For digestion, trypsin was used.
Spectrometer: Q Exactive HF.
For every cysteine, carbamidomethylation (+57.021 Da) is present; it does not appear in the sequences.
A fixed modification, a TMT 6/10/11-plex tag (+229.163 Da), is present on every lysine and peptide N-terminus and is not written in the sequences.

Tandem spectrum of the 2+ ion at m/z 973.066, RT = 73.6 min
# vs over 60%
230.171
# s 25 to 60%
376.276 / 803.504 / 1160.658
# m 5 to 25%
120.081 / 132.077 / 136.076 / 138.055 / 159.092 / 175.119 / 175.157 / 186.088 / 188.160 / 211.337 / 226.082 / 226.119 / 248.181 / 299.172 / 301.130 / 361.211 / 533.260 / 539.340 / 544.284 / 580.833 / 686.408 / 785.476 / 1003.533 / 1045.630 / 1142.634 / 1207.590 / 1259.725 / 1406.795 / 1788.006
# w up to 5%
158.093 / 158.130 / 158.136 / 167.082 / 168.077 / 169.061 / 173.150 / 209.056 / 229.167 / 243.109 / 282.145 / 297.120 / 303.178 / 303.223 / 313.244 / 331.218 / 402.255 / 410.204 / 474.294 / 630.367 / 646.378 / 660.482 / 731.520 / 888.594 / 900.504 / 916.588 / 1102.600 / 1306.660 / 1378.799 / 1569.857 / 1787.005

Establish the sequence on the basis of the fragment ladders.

The neutral mass of the precursor (m/z 973.066, 2+) is 1944.117 Da.

Starting from water plus a proton (19.018), the y series reads from the C-terminus:
y1 376.276: +357.258 = K(+229.16)
y2 539.340: +163.064 = Y
y3 686.408: +147.068 = F
y4 785.476: +99.068 = V
y5 900.504: +115.028 = D
y7 1142.634: +242.130 = possibly E + L/I
From the last y ion to the intact peptide (MH+): 802.49 = an unresolved gap

b ladder (N-terminus first), start = proton (1.007):
b1 331.218: +330.211 = T with the terminal +229.16
b3 803.504: +472.286 = possibly D + K(+229.16)
b4 916.588: +113.084 = L/I
b5 1045.630: +129.042 = E
b6 1160.658: +115.028 = D
b7 1259.725: +99.067 = V
b8 1406.795: +147.070 = F
b9 1569.857: +163.062 = Y
Step from the last b ion to MH+ less water: 357.26 = K(+229.16)

Sequence with mass gaps: T[472.286]LEDVFYK. Leu and Ile weigh the same, so both are written L.

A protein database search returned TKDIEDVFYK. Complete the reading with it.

- K(tmt)D: calculated 472.285, observed 472.286
Calculated mass 1944.118 Da; observed 1944.117 Da.

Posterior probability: 99%
Assigned peaks:
ion	m/z
imm. F	120.081
imm. Y	136.076
cleaved tag	230.171
a1	303.223
b1	331.218
y1	376.276
y2	539.340
b6(2+)	580.833
b7(2+)	630.367
a2	660.482
y3	686.408
y4	785.476
b3	803.504
a4	888.594
y5	900.504
b4	916.588
b5	1045.630
y7	1142.634
b6	1160.658
b7	1259.725
a8	1378.799
b8	1406.795
b9	1569.857